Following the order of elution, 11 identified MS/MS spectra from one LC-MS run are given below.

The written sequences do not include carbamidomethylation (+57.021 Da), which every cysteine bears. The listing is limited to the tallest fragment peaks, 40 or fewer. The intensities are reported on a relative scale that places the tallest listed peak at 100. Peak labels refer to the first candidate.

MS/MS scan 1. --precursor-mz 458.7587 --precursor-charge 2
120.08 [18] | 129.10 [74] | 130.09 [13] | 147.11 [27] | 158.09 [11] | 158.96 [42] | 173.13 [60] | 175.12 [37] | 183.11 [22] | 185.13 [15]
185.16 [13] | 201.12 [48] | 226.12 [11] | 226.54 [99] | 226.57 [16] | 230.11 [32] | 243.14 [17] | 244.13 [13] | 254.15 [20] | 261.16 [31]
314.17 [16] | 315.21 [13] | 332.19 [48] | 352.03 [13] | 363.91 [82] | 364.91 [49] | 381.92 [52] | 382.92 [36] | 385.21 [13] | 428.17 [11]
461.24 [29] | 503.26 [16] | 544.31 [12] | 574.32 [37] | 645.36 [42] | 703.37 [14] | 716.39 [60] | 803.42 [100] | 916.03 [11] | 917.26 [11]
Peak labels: {"129.10": "y1-H2O", "130.09": "y1-NH3", "147.11": "y1", "173.13": "a2", "183.11": "b2-H2O", "185.13": "internal-AL", "201.12": "b2", "230.11": "internal-SAA", "244.13": "y2-NH3", "254.15": "b3-H2O", "261.16": "y2", "314.17": "y6-H2O++", "332.19": "y3", "385.21": "internal-AALE", "461.24": "y4", "574.32": "y5", "645.36": "y6", "716.39": "y7", "803.42": "y8"}
Likeliest peptide: ISAALEANK
Posterior probability: 99%
Mass error: +0.3 ppm
Matched intensity: 54%
Cleavages seen: 8 of 8
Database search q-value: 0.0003
Source protein: 5-methyltetrahydropteroyltriglutamate--homocysteine S-methyltransferase (FOMPIDRAFT_1022298, S8EFF6)
Precursor neutral mass: 915.503 Da

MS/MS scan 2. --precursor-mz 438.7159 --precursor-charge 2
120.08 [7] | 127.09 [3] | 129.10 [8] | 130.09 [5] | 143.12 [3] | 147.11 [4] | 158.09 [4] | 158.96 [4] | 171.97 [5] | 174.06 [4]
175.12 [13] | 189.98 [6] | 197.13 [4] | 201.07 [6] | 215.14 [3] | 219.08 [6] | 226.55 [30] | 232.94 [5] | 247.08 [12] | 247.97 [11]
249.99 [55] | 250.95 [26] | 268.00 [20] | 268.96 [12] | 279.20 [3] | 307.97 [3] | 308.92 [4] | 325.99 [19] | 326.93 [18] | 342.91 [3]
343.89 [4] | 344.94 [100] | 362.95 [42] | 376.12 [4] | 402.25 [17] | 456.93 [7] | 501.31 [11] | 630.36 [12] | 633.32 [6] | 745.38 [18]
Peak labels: {"158.09": "y1-NH3", "175.12": "y1", "219.08": "a2", "247.08": "b2", "376.12": "b3", "402.25": "y4", "501.31": "y5", "630.36": "y6", "745.38": "y7"}
Likeliest peptide: MDEVGGLR
Posterior probability: 99%
Mass error: +0.2 ppm
Matched intensity: 18%
Cleavages seen: 5 of 7
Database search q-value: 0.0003
Source protein: Glucosidase II subunit alpha (FOMPIDRAFT_158335, S8ECS5)
Precursor neutral mass: 875.417 Da

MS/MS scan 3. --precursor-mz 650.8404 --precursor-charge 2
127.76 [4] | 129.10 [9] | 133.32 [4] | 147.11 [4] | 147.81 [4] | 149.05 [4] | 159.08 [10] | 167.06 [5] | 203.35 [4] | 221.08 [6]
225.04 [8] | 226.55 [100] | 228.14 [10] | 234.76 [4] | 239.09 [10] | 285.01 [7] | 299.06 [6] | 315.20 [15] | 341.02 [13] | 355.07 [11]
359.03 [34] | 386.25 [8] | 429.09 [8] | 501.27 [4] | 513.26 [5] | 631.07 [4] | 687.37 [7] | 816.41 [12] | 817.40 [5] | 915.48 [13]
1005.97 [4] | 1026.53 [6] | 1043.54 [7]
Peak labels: {"129.10": "y1-H2O", "147.11": "y1", "159.08": "b2", "315.20": "y3", "501.27": "y5", "687.37": "y7", "816.41": "y8", "915.48": "y9", "1043.54": "y10"}
Likeliest peptide: TGVQVESVDAPAK
Posterior probability: 99%
Mass error: -0.6 ppm
Matched intensity: 23%
Cleavages seen: 8 of 12
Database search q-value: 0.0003
Source protein: Rieske domain-containing protein (FOMPIDRAFT_1110795, S8ES04)
Precursor neutral mass: 1299.666 Da

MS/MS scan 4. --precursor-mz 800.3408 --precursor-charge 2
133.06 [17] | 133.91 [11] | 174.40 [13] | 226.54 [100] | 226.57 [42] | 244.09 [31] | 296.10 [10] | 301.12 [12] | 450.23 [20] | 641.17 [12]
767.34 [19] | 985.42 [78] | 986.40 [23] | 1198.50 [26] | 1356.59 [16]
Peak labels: {"244.09": "b2", "301.12": "b3", "450.23": "y4", "767.34": "y7", "1356.59": "y13"}
Likeliest peptide: DQGTNVSMMADSTSR
Posterior probability: 90%
Mass error: +0.4 ppm
Matched intensity: 23%
Cleavages seen: 4 of 14
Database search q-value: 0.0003
Precursor neutral mass: 1598.667 Da

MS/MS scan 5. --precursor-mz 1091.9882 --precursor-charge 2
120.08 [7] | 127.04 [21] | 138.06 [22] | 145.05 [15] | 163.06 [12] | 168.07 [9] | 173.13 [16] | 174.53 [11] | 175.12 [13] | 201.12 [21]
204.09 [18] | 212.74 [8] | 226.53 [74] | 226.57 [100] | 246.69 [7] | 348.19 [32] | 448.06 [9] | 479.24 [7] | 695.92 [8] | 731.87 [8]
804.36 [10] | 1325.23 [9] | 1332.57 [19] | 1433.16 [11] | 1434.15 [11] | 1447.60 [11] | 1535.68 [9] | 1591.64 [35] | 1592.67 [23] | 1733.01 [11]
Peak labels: {"120.08": "Imm-F", "173.13": "a2", "175.12": "y1", "201.12": "b2", "348.19": "b3", "479.24": "b4", "1332.57": "y13", "1447.60": "y14"}
Likeliest peptide: TVFMLGSDGSQQEGNDAEAAR
Posterior probability: 90%
Mass error: +1.0 ppm
Matched intensity: 22%
Cleavages seen: 6 of 20
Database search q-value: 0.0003
Precursor neutral mass: 2181.962 Da

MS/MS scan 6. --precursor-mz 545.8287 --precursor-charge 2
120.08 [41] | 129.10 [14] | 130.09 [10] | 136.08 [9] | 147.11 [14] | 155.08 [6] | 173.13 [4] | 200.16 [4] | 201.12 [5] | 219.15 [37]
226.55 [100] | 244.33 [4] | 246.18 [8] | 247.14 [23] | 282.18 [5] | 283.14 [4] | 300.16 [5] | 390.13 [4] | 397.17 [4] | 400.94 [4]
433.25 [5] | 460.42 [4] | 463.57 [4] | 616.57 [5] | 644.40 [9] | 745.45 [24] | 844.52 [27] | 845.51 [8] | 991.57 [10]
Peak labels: {"120.08": "Imm-F", "129.10": "y1-H2O", "130.09": "y1-NH3", "147.11": "y1", "173.13": "internal-VT-CO", "201.12": "internal-VT", "219.15": "a2", "246.18": "y2", "247.14": "b2", "300.16": "internal-LGE", "644.40": "y6", "745.45": "y7", "844.52": "y8"}
Likeliest peptide: VFVTVLGEVK
Posterior probability: 99%
Mass error: -0.5 ppm
Matched intensity: 55%
Cleavages seen: 5 of 9
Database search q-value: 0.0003
Source protein: Eukaryotic translation initiation factor 3 subunit M (FOMPIDRAFT_1037362, S8E212)
Precursor neutral mass: 1089.643 Da

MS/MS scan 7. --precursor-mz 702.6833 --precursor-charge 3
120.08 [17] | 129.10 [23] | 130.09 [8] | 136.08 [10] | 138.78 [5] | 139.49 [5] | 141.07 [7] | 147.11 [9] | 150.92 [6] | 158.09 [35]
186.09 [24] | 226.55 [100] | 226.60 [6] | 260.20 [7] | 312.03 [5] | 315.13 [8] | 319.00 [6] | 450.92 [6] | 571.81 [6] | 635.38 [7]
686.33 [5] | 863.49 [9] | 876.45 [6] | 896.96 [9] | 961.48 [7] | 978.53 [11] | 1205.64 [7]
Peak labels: {"120.08": "Imm-F", "129.10": "y1-H2O", "130.09": "y1-NH3", "147.11": "y1", "158.09": "a2", "186.09": "b2", "260.20": "y2", "315.13": "b3", "635.38": "y5", "863.49": "y7", "961.48": "y8-NH3", "978.53": "y8", "1205.64": "y10"}
Likeliest peptide: NAESNADAKNIDVEDLFIK
Posterior probability: 90%
Mass error: +0.2 ppm
Matched intensity: 48%
Cleavages seen: 8 of 18
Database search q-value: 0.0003
Source protein: Ribosomal protein L22 (FOMPIDRAFT_1021581, S8EQT1)
Precursor neutral mass: 2105.028 Da

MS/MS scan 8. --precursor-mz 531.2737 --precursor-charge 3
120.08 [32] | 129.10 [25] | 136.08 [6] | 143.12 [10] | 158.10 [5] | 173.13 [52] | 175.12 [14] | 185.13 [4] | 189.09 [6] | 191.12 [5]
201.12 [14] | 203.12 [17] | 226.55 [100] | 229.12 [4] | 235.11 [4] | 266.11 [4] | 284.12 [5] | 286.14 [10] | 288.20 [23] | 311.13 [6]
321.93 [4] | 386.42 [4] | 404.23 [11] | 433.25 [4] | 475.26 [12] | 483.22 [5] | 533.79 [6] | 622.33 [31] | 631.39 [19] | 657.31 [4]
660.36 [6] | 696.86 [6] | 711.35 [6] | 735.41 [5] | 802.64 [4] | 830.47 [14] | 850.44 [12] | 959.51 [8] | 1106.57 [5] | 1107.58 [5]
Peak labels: {"120.08": "Imm-F", "175.12": "y1", "311.13": "b3-H2O", "404.23": "y3", "433.25": "internal-IFAT", "475.26": "y4", "483.22": "b5-H2O", "622.33": "y5", "735.41": "y6", "850.44": "y7"}
Likeliest peptide: EAQATLQDIFATQR
Posterior probability: 90%
Mass error: -0.6 ppm
Matched intensity: 26%
Cleavages seen: 6 of 13
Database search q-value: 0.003
Source protein: Eukaryotic translation initiation factor 3 subunit C (NIP1, S8FND6)
Precursor neutral mass: 1590.799 Da

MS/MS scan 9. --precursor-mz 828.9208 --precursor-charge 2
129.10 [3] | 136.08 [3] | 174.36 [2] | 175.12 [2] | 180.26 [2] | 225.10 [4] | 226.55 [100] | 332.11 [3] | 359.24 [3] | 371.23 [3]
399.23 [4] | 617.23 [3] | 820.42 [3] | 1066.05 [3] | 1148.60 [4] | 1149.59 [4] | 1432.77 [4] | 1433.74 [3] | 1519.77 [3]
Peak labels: {"175.12": "y1", "225.10": "b2", "359.24": "y3", "399.23": "y7-H2O++", "820.42": "precursor-NH3++", "1148.60": "y10", "1149.59": "y10 isotope", "1519.77": "y14"}
Likeliest peptide: HSGNIAFDEIVDIAR
Posterior probability: 90%
Mass error: +0.2 ppm
Matched intensity: 18%
Cleavages seen: 5 of 14
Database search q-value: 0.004
Precursor neutral mass: 1655.827 Da

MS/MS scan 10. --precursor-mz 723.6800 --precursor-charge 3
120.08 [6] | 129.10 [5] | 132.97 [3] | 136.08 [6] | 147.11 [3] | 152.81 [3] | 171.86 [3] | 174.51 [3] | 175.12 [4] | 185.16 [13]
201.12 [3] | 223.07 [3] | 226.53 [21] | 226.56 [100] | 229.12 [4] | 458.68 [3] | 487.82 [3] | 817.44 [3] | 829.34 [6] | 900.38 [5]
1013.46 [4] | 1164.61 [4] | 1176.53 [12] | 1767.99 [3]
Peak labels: {"120.08": "Imm-F", "136.08": "Imm-Y", "175.12": "y1", "185.16": "a2", "829.34": "y7", "900.38": "y8", "1013.46": "y9", "1176.53": "y10"}
Likeliest peptide: VLGEGGFSFVYLAEDEHSGR
Posterior probability: 90%
Mass error: +0.3 ppm
Matched intensity: 25%
Cleavages seen: 5 of 19
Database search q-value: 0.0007
Precursor neutral mass: 2168.018 Da

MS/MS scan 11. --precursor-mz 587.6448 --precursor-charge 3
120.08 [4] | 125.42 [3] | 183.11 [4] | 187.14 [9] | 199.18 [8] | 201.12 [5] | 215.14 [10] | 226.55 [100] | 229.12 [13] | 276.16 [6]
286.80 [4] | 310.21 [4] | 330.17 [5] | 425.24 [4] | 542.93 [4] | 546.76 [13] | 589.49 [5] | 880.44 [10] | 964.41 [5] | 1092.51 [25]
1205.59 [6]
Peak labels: {"120.08": "Imm-F", "201.12": "a2", "229.12": "b2", "276.16": "y2", "425.24": "b4-H2O", "546.76": "y8++", "880.44": "y6", "1092.51": "y8", "1205.59": "y9"}
Likeliest peptide: IDLTIIPDFRWDEK
Posterior probability: 90%
Mass error: -1.1 ppm
Matched intensity: 35%
Cleavages seen: 5 of 13
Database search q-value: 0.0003
Source protein: RNA helicase (DAEQUDRAFT_767855, A0A165N7X3)
Precursor neutral mass: 1759.913 Da

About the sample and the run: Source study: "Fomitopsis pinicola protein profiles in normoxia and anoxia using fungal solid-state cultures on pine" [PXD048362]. The sample derives from Fomitopsis pinicola. The proteins underwent trypsin digestion. Analysis was carried out on Orbitrap Exploris 480.